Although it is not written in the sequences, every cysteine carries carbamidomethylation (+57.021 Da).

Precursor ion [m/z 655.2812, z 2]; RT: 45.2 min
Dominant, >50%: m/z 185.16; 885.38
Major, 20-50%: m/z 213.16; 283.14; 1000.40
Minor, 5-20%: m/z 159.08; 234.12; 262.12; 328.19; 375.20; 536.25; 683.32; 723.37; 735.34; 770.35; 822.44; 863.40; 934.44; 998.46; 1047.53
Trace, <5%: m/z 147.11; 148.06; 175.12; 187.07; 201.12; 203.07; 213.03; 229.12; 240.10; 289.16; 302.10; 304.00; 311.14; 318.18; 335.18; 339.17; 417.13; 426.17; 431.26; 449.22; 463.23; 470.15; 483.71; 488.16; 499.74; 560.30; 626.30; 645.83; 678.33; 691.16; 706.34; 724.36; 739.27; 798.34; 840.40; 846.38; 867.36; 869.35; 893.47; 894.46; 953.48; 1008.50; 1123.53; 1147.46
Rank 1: YFNSGDYNMAK
Certainty: 99%
Other candidates: none
Modifications: none
Monoisotopic mass: 1308.5445 Da
Protein: cAMP-regulated phosphoprotein 19 (LOC112445950, A0A3Q1NDP8)
Protein positions: 59-69
Species: Bos taurus
Assigned peaks: 147.11 y1 | 463.23 y4 | 626.30 y5 | 798.34 y7 | 885.38 y8 | 311.14 b2 | 201.12 y2-NH3 | 867.36 y8-H2O | 283.14 a2
Likely interfering peptide: DADDAVYELNGK/2 at m/z 655.30, with 187.07 b2 | 302.10 b3 | 318.18 y3 | 417.13 b4 | 431.26 y4 | 488.16 b5 | 560.30 y5 | 723.37 y6 | 822.44 y7 | 893.47 y8 | 1008.50 y9 | 1123.53 y10

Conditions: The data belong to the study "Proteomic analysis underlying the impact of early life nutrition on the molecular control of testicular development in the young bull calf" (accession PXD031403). Sample: Bos taurus. enzyme=trypsin. Fragmentation: HCD; instrument: Q Exactive.